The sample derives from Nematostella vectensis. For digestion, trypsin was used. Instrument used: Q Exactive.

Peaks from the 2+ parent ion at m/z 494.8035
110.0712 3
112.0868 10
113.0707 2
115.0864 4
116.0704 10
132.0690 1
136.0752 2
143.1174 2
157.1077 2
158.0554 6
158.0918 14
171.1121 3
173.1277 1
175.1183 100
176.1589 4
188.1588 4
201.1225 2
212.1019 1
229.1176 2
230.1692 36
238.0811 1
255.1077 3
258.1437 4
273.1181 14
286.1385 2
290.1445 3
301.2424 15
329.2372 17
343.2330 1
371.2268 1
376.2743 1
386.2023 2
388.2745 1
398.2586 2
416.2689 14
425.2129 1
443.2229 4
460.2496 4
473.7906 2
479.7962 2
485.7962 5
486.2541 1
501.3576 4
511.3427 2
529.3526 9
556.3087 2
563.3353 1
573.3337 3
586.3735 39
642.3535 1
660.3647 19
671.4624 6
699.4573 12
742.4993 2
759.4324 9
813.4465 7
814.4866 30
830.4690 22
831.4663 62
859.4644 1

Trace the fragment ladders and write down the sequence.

With a charge of 2+, the precursor at m/z 494.8035 amounts to 987.592 Da as a neutral molecule.

y ladder (C-terminus first), start = water + proton (19.018):
y1 175.1183: +156.1005 = R
y2 290.1445: +115.0262 = D
y4 460.2496: +170.1051 = a gap that could be A + V, or G + L/I
y5 573.3337: +113.0841 = L/I
y6 660.3647: +87.0310 = S
From the last y ion up to MH+: 328.24 = V with the terminal +229.16

b ions, from the N-terminus, starting at a proton (1.007):
b1 329.2372: +328.2299 = V with the terminal +229.16
b2 416.2689: +87.0317 = S
b3 529.3526: +113.0837 = L/I
b4 586.3735: +57.0209 = G
b5 699.4573: +113.0838 = L/I
b6 814.4866: +115.0293 = D
Whole peptide (MH+, less water) minus the last b ion: 156.10 = R

Match = (+229.16)-VSLGLDR, mass (calc.) = 987.592 Da. The mass differences alone cannot distinguish L from I.

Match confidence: 99%
What each peak is: 175.1183 -> y1; 586.3735 -> b4; 230.1692 -> intact tag; 814.4866 -> b6; 660.3647 -> y6; 329.2372 -> b1; 301.2424 -> a1; 273.1181 -> y2-NH3; 416.2689 -> b2; 158.0918 -> y1-NH3; 699.4573 -> b5; 112.0868 -> Imm-R-NH3; 529.3526 -> b3; 671.4624 -> a5; 485.7962 -> p-H2O^2; 460.2496 -> y4; 501.3576 -> a3; 443.2229 -> y4-NH3; 258.1437 -> SLG internal; 573.3337 -> y5; 171.1121 -> LG internal; 290.1445 -> y2; 386.2023 -> y3-NH3; 201.1225 -> SL internal; 157.1077 -> y1-H2O; 511.3427 -> b3-H2O; 143.1174 -> LG-CO internal; 286.1385 -> GLD internal; 229.1176 -> LD internal; 556.3087 -> y5-NH3; 398.2586 -> b2-H2O; 173.1277 -> SL-CO internal; 388.2745 -> a2; 371.2268 -> SLGL internal; 642.3535 -> y6-H2O